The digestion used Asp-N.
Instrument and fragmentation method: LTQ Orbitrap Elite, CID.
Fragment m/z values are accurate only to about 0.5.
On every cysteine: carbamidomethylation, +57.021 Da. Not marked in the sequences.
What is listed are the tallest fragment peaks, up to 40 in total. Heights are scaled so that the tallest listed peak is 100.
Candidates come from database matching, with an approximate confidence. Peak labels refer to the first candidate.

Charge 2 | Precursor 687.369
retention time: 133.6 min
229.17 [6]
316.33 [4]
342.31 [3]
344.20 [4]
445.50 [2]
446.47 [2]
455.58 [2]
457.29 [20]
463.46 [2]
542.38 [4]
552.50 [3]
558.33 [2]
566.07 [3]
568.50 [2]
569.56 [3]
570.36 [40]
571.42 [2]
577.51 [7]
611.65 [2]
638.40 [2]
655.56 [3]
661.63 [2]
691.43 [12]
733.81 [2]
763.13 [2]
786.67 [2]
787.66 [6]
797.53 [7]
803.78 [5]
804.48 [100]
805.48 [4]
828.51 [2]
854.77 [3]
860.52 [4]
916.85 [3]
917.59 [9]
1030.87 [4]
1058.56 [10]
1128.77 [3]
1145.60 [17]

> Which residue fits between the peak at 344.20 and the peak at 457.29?
It works out to 113.09, which fits leucine or isoleucine (L/I) (residue mass 113.08).

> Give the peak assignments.
229.17: y2
463.46: y4
577.51: y6
691.43: y7
804.48: y8
917.59: y9
344.20: b3
457.29: b4
570.36: b5
797.53: b7
1058.56: b10
1145.60: b11
552.50: b5-H2O
1128.77: b11-NH3
542.38: a5
655.56: a6
571.42: b5 iso1
805.48: y8 iso1

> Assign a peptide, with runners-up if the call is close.
DVELILNGGFSPL
Confidence: high, 99%
Close rivals: none close

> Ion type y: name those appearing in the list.
y2, y4, y6, y7, y8 and y9.

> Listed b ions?
b3, b4, b5, b7, b10 and b11.

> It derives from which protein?
Sulfate adenylyltransferase (sua1, P78937), residues 39 to 51.

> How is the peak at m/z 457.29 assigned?
Peak at m/z 457.29, assigned b4: the first 4 residues (DVEL), charge 1+.